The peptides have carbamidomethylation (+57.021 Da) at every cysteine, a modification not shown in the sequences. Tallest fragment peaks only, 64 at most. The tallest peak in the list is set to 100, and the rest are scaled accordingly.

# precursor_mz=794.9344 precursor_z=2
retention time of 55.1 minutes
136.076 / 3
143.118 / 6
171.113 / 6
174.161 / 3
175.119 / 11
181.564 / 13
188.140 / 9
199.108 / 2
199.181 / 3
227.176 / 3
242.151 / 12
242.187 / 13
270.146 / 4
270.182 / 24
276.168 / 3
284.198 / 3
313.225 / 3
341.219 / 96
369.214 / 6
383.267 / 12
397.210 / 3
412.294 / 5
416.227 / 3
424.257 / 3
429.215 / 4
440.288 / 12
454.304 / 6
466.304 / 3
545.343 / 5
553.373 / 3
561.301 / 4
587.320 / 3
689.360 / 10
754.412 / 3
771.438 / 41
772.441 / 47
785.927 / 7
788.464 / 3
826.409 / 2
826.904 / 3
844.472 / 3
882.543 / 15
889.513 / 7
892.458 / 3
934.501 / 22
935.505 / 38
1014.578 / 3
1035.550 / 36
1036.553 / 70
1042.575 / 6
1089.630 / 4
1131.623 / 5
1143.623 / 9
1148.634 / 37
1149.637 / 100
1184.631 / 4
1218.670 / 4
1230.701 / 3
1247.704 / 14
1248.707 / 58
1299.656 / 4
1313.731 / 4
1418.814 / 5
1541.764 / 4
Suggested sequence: QFK[Acetyl]TCPVEVIK[Acetyl]R
ID confidence: 0.40
Neutral mass: 1587.854 Da
Matched peaks: 143.12 [K(ac) immonium] | 175.12 [y1] | 429.22 [b3-17] | 785.93 [parent-18(2+)] | 882.54 [y7] | 1042.58 [y8] | 1143.62 [y9] | 1313.73 [y10]

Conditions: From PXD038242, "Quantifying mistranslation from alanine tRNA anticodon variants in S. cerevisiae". The sample was obtained from Saccharomyces cerevisiae. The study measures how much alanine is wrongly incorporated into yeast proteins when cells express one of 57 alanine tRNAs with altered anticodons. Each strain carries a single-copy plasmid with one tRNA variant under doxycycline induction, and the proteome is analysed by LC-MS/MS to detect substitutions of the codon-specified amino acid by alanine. Experimental condition: material: cells; medium: medium lacking leucine and uracil. Proteolysis was carried out with trypsin. Measured on Orbitrap Eclipse (HCD).